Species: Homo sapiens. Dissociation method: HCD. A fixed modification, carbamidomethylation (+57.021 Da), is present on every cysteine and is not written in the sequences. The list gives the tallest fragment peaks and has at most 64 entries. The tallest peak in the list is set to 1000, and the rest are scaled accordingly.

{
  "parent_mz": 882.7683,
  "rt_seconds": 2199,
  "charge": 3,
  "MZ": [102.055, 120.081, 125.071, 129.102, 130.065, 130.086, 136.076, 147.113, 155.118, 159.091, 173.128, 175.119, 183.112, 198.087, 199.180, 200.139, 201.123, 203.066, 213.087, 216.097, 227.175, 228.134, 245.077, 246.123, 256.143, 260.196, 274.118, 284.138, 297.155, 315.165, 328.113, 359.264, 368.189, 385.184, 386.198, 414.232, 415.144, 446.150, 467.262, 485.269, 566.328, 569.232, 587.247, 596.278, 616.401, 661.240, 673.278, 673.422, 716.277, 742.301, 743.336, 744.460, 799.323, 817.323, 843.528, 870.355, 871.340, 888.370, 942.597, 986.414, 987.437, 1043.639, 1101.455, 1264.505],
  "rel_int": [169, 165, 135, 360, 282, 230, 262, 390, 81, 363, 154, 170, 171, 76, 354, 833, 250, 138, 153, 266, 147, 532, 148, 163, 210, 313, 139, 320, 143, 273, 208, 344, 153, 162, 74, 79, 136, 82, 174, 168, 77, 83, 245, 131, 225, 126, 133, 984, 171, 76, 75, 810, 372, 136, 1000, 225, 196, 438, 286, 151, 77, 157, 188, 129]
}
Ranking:
  NLSQDDSQPWTSDETVVAGGTVVLK | high
Chemical formula: C113H180N30O43 | Theoretical neutral mass: 2645.2821 Da | Protein: Cell adhesion molecule 3 (CADM3, Q8N126) | Location: 25-49 | Protein's organism: Homo sapiens | Neutral mass: 2645.283 Da | Order taken from the database: N1-L2, Q4-D6, S7-Q8, P9-E14, G20-V22
Labelled peaks:
y1+ +K: 147.113
y2+ +L: 260.196
y3+ +V: 359.264
y6+ +GTV: 616.401
y7+ +G: 673.422
y8+ +A: 744.460
y9+ +V: 843.528
y10+ +V: 942.597
y11+ +T: 1043.639
b2+ +NL: 228.134
b3+ +S: 315.165
b6+ +QDD: 673.278
b8+ +SQ: 888.370
y1-H2O+: 129.102
y1-NH3+: 130.086
b3-H2O+: 297.155
b7-H2O+: 742.301
b8-H2O+: 870.355
b8-NH3+: 871.340
a2+: 200.139
int LS-CO: 173.128
int LS-H2O: 183.112
int SQ-H2O: 198.087
int LS: 201.123
int DS: 203.066
int SQ: 216.097
int DE: 245.077
int PW-CO: 256.143
int PW: 284.138
int PWT: 385.184
int SQDD: 446.150
int PWTSD: 587.247
E immonium: 102.055
W immonium: 159.091